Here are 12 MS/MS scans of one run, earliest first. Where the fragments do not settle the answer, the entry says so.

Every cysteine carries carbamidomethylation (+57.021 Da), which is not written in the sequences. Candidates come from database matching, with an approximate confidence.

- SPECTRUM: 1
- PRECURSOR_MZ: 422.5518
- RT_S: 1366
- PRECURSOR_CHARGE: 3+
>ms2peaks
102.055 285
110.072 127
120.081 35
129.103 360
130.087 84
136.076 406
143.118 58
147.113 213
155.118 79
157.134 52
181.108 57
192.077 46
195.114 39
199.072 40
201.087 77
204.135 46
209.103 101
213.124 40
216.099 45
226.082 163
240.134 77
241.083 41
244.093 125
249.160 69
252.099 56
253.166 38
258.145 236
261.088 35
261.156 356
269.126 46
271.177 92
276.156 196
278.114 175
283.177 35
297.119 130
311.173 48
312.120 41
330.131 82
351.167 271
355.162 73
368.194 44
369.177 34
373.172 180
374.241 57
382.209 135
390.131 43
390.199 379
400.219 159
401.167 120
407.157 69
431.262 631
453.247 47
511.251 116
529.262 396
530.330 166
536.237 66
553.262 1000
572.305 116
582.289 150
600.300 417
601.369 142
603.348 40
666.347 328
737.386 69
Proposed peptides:
1) KAAEEALYNEK (confident)
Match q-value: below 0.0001
Peak assignments: imm E (102.055), y1-H2O (129.103), y1-NH3 (130.087), imm Y (136.076), y1 (147.113), int AE (201.087), b3-H2O (253.166), y2-H2O (258.145), b3 (271.177), y2 (276.156), int YN (278.114), int AEE-H2O (312.120), int AEE (330.131), y3-NH3 (373.172), b4-H2O (382.209), y3 (390.199), b4 (400.219), int AAEE (401.167), int YNE (407.157), b5-H2O (511.251), b5 (529.262), y4-NH3 (536.237), y4 (553.262), a6 (572.305), b6-H2O (582.289), b6 (600.300), y5 (666.347), y6 (737.386)
Likely also present: ENAVGIGGK (2+, m/z 422.73): y2 (204.135), b2 (244.093), y3 (261.156), y4 (374.241), y5 (431.262), y6 (530.330), y7 (601.369)

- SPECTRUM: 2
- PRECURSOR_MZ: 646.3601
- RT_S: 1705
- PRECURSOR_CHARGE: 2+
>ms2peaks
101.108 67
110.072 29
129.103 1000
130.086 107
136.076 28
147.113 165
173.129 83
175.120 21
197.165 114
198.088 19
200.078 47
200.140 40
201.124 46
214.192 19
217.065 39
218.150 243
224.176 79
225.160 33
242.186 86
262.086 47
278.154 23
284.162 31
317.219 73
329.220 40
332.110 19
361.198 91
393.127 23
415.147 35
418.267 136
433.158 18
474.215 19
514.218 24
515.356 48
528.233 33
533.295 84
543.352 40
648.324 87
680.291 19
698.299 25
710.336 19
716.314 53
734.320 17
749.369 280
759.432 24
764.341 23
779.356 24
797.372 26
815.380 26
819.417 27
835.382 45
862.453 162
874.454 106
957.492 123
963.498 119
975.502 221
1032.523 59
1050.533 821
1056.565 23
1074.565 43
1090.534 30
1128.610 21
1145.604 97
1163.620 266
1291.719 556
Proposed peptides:
1) KLSTLTDDTVAK (confident)
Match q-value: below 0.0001
Peak assignments: a1 (101.108), y1-H2O (129.103), y1-NH3 (130.086), y1 (147.113), y2-H2O (200.140), y2-NH3 (201.124), a2 (214.192), y2 (218.150), b2-H2O (224.176), b2-NH3 (225.160), b2 (242.186), y3 (317.219), b3 (329.220), int TDD (332.110), y4 (418.267), int TDDT (433.158), a5 (515.356), y5 (533.295), b5 (543.352), y6 (648.324), y7 (749.369), b7 (759.432), y8 (862.453), b8 (874.454), b9-H2O (957.492), y9 (963.498), b9 (975.502), y10-H2O (1032.523), y10 (1050.533), b10-H2O (1056.565), b10 (1074.565), b11 (1145.604), y11 (1163.620), precursor (1291.719)

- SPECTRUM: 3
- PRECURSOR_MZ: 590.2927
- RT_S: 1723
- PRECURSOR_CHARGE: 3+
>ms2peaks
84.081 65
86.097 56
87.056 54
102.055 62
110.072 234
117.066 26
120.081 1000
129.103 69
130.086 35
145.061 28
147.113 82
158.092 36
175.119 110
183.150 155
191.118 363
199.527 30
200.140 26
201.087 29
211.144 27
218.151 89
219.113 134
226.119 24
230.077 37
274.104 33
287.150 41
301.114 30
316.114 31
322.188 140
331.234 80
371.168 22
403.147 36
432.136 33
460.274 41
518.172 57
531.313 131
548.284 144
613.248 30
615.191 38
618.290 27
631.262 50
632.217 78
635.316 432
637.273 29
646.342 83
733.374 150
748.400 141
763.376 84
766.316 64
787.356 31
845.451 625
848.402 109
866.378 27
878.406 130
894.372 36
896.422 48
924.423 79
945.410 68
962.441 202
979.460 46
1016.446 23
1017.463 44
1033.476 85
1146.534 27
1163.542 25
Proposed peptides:
1) SGENKDVGHPISPEFR (confident)
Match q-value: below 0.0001
Peak assignments: imm K-NH3 (84.081), imm L/I (86.097), imm N (87.056), imm E (102.055), imm H (110.072), a2 (117.066), imm F (120.081), b2 (145.061), y1-NH3 (158.092), y1 (175.119), int PI-CO (183.150), int PI (211.144), y3^2 (226.119), b3 (274.104), int GEN (301.114), y2 (322.188), y4 (548.284), y5-NH3 (618.290), y5 (635.316), y6 (748.400), b8 (787.356), y7 (845.451), a9 (896.422), b9 (924.423)
Likely also present: FANDSDAEIAK (2+, m/z 590.78): y1 (147.113), y2 (218.151), b2 (219.113), y3 (331.234), y4 (460.274), y5 (531.313), y6 (646.342), y7 (733.374), y8 (848.402), y9 (962.441), y10 (1033.476)

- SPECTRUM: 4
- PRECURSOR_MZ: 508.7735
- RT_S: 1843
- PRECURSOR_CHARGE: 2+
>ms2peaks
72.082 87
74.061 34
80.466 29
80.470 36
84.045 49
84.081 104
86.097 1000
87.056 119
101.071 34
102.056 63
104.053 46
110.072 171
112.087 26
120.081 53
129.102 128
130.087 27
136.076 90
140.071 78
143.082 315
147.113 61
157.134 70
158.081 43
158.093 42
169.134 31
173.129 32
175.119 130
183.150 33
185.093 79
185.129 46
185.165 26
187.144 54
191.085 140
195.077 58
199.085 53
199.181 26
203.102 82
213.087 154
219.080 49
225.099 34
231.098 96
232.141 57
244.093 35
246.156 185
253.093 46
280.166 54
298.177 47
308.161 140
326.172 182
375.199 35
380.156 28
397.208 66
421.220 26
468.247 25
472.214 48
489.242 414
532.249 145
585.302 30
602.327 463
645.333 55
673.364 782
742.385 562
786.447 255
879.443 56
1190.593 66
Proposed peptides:
1) ETIAINEAR (confident)
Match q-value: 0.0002
Peak assignments: imm T (74.061), imm E-H2O (84.045), imm L/I (86.097), imm N (87.056), a1 (102.056), imm R-NH3 (112.087), int IA-CO (157.134), y1-NH3 (158.093), y1 (175.119), int IA (185.129), a2 (203.102), b2-H2O (213.087), b2 (231.098), int NE (244.093), y2 (246.156), b3-H2O (326.172), y3 (375.199), b4-H2O (397.208), y4-NH3 (472.214), y4 (489.242), y5-NH3 (585.302), y5 (602.327), y6 (673.364), y7 (786.447)

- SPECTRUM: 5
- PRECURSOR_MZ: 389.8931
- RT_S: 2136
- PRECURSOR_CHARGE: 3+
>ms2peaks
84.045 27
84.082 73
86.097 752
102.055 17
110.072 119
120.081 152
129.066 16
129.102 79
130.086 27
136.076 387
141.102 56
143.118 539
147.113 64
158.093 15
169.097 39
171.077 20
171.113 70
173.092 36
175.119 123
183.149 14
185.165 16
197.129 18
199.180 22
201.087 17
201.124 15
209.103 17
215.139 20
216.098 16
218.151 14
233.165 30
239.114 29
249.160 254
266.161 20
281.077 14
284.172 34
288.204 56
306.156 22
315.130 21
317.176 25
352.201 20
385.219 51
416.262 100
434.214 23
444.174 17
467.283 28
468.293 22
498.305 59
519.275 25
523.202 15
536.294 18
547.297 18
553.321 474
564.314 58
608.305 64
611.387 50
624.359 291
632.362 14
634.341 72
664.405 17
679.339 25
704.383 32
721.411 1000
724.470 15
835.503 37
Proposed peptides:
1) GLYIPAHQIR (confident)
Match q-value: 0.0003
Peak assignments: imm Q-NH3 (84.045), imm L/I (86.097), imm H (110.072), imm Y (136.076), int PA-CO (141.102), a2 (143.118), y1-NH3 (158.093), int PA (169.097), b2 (171.113), y1 (175.119), int AH (209.103), y2 (288.204), int PAH (306.156), y3 (416.262), int PAHQ (434.214), y4-NH3 (536.294), int PAHQI (547.297), y4 (553.321), y5 (624.359), y6-NH3 (704.383), y6 (721.411)
Likely also present: NEAEILLTHK (3+, m/z 389.88): y1 (147.113), y2 (284.172), b3 (315.130), y3 (385.219), b4 (444.174), y4 (498.305), y5 (611.387), y6 (724.470)

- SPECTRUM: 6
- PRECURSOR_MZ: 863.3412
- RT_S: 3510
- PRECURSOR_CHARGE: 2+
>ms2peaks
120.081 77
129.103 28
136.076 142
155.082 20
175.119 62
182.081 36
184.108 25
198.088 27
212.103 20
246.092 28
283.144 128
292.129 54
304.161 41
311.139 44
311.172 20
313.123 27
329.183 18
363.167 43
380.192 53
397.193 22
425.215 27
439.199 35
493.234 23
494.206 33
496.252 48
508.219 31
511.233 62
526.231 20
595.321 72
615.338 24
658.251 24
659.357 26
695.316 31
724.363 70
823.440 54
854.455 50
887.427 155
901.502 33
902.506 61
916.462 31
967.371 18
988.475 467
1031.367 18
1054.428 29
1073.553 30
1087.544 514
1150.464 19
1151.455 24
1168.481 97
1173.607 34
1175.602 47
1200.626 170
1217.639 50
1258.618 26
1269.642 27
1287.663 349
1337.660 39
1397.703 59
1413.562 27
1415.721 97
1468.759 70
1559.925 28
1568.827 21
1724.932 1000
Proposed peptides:
1) NPPAMPSPDM[+15.9949]GGMGGMY (fairly confident)
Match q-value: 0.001
Peak assignments: imm Y (136.076), y1 (182.081), a2 (184.108), b2 (212.103), b3-NH3 (292.129), y2 (313.123), b4-NH3 (363.167), b4 (380.192), b5-NH3 (494.206), b5 (511.233), b7 (695.316), y10-CH4SO (967.371), y10 (1031.367), b10 (1054.428), b12-H2O (1150.464), b12-NH3 (1151.455), b12 (1168.481), b15 (1413.562)
Likely also present: FYQSLVTYEVAYSR (2+, m/z 863.43): y1 (175.119), b2 (311.139), y3 (425.215), b3 (439.199), y4 (496.252), b4 (526.231), y5 (595.321), y6 (724.363), y7 (887.427), y8 (988.475), y9 (1087.544), y10 (1200.626), y11 (1287.663), y12 (1415.721)

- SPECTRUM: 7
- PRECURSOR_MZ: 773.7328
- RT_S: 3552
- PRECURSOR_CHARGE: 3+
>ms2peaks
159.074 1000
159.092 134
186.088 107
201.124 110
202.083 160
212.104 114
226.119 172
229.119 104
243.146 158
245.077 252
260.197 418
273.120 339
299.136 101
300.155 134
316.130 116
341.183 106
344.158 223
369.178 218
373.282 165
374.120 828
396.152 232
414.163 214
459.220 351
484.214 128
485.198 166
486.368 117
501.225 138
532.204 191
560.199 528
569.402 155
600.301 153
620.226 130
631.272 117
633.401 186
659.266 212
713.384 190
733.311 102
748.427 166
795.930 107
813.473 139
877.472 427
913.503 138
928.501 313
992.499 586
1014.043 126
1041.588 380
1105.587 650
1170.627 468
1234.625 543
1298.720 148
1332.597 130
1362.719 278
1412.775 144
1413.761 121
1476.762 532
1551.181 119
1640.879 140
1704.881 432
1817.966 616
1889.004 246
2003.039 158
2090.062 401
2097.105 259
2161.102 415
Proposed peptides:
1) SAASNALDINKELDEDM[+15.9949]LIIK (confident)
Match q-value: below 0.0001
Peak assignments: int NA (186.088), int LD-CO (201.124), int SN (202.083), b3-H2O (212.104), int LD (229.119), int NK (243.146), int DE (245.077), y2 (260.197), int ASN (273.120), b4-H2O (299.136), int ALD (300.155), int AASN (344.158), y3 (373.282), b5-NH3 (414.163), b6-H2O (484.214), b6-NH3 (485.198), y4 (486.368), y5-CH4SO (569.402), y5 (633.401), y6 (748.427), y7-CH4SO (813.473), y7 (877.472), y8-CH4SO (928.501), y8 (992.499), y9-CH4SO (1041.588), y9 (1105.587), y10-CH4SO (1170.627), y10 (1234.625), y11-CH4SO (1298.720), y11 (1362.719), y12-CH4SO (1412.775), y12 (1476.762), y14-CH4SO (1640.879), y14 (1704.881), y15 (1817.966), y16 (1889.004), y17 (2003.039), y18 (2090.062), y19-CH4SO (2097.105), y19 (2161.102)

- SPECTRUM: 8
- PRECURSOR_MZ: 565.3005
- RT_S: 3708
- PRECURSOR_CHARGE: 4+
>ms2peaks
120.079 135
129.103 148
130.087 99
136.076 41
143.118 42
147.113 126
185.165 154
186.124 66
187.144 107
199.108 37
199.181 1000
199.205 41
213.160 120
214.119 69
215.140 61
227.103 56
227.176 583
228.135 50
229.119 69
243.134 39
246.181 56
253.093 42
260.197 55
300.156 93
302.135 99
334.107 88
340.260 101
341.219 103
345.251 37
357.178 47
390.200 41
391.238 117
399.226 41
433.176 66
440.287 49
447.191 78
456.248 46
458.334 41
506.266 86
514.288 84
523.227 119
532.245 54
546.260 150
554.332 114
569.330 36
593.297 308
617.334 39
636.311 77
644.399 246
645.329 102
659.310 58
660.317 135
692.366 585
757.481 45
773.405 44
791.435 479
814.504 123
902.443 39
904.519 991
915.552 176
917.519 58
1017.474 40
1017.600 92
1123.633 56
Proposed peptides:
1) HDAQALINKIEEEAHLVAEK (fairly confident)
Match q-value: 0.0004
Peak assignments: y1-H2O (129.103), y1-NH3 (130.087), y1 (147.113), b2 (253.093), b5 (523.227), b11^2 (617.334), b6 (636.311)
Likely also present: LINVNPETGIGELVVK (3+, m/z 565.66): b2 (227.176), y2 (246.181), b3 (341.219), y3 (345.251), b4 (440.287), y4 (458.334), b5 (554.332), y6 (644.399), y7 (757.481), y8 (814.504), y9 (915.552)

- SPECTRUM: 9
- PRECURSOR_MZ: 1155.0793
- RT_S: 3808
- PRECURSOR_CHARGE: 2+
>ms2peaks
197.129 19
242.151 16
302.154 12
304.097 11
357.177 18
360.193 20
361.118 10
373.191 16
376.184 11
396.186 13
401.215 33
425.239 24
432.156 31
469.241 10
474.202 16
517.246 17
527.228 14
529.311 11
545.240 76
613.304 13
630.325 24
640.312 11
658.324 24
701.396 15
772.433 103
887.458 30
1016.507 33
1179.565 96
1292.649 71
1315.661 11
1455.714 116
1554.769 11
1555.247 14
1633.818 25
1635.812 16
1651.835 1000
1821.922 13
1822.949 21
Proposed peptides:
1) AIGDMGIPVYLYEDAATKPER (confident)
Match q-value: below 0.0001
Peak assignments: int PV (197.129), b3 (242.151), int MGI (302.154), int GDM (304.097), b4 (357.177), int PVY (360.193), int GDMG (361.118), y3 (401.215), a6 (517.246), b6-H2O (527.228), y4 (529.311), b6 (545.240), a7 (630.325), b7-H2O (640.312), b7 (658.324), y6 (701.396), y7 (772.433), y8 (887.458), y9 (1016.507), y10 (1179.565), y11 (1292.649), y12 (1455.714), y13 (1554.769), y14-H2O (1633.818), y14 (1651.835)

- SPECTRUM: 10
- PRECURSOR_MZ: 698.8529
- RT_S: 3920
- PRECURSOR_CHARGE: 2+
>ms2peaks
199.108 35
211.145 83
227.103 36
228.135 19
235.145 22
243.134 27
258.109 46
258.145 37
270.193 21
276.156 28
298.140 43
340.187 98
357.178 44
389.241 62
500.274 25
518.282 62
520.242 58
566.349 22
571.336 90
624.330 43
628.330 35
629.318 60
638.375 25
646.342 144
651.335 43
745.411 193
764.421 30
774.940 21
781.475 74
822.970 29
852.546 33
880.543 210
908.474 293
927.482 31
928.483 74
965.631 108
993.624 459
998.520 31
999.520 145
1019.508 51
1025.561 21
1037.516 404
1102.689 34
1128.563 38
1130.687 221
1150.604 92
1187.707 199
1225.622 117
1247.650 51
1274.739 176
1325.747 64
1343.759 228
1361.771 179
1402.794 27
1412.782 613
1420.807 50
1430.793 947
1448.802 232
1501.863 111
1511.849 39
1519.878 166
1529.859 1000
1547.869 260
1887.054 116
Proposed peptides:
1) TAPEAYLTLMMR (fairly confident)
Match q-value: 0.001
Peak assignments: y5 (651.335), y6 (764.421), y7 (927.482), y8 (998.520)
Likely also present: RIPGFPIVLHGSSSVPIEYVQEIEK (4+, m/z 699.39): b2 (270.193), y2 (276.156), y3 (389.241), y4 (518.282), b5 (571.336), y5 (646.342), y6 (745.411), b7 (781.475), b8 (880.543), y7 (908.474), b9 (993.624), y8 (1037.516), b10 (1130.687), y9 (1150.604), b11 (1187.707), y10 (1247.650), b12 (1274.739), b13 (1361.771), b14 (1448.802), b15 (1547.869), b18 (1887.054)

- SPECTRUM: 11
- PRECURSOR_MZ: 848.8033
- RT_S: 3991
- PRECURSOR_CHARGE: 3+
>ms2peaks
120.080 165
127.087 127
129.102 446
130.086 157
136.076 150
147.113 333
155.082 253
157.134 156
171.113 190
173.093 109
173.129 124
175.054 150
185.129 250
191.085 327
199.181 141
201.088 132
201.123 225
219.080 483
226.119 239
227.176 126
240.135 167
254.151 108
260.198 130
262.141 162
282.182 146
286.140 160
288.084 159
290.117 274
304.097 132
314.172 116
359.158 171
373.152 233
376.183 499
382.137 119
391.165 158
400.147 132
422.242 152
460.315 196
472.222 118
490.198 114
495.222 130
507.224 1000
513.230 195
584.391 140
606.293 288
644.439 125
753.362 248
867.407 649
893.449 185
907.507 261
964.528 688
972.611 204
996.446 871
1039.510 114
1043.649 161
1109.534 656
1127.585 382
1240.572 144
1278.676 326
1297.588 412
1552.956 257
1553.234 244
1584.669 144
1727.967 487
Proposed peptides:
1) M[+15.9949]AATVAQKPGLMGQTAVQTAISILK (fairly confident)
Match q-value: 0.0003
Peak assignments: y1-H2O (129.102), y1-NH3 (130.086), y1 (147.113), b2-CH4SO (155.082), a2 (191.085), b2 (219.080), b3-CH4SO (226.119), y2 (260.198), b3 (290.117), b4-H2O (373.152), b4 (391.165), y4 (460.315), b5-H2O (472.222), y6 (644.439), b10-CH4SO (907.507), y9 (972.611), y10 (1043.649), y17 (1727.967)

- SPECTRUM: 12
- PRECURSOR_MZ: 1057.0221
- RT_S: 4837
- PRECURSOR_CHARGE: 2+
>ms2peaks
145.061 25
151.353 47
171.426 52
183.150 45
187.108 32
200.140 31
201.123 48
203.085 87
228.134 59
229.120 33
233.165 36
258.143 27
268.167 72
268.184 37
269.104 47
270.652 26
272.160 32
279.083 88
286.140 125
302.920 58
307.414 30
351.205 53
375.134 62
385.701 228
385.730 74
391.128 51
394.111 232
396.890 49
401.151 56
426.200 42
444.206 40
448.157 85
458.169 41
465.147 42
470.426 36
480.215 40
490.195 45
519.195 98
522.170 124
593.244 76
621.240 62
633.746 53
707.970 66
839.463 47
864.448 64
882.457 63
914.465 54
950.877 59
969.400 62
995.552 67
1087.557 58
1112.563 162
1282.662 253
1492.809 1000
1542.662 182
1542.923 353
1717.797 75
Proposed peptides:
1) MM[+15.9949]DAGVPIGLGTDDLLFFGK (tentative)
2) M[+15.9949]MDAGVPIGLGTDDLLFFGK (tentative)
The peaks do not settle the modification site.
Peak assignments (best match): y2-NH3 (187.108), int DL-CO (201.123), int AGV (228.134), int DL (229.120), int PIG (268.167), int LGT (272.160), b2 (279.083), y3 (351.205), int M[+15.9949]DAG (391.128), b3 (394.111), b4-CH4SO (401.151), b5-CH4SO (458.169), b4 (465.147), b5 (522.170), a6 (593.244), b6 (621.240), y7 (839.463), y10 (1112.563), y12 (1282.662), y14 (1492.809)

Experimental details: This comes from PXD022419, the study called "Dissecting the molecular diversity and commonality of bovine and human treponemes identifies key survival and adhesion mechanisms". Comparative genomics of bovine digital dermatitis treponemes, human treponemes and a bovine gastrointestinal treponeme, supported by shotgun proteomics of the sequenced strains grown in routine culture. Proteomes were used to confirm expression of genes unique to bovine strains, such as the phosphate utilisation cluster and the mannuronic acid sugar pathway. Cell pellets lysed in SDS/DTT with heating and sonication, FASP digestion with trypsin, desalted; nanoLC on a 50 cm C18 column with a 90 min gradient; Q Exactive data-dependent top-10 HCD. Recorded for this sample: organism: Treponema phagedenis; material: cell pellet. Proteins were cut into peptides with trypsin. The data come from Q Exactive.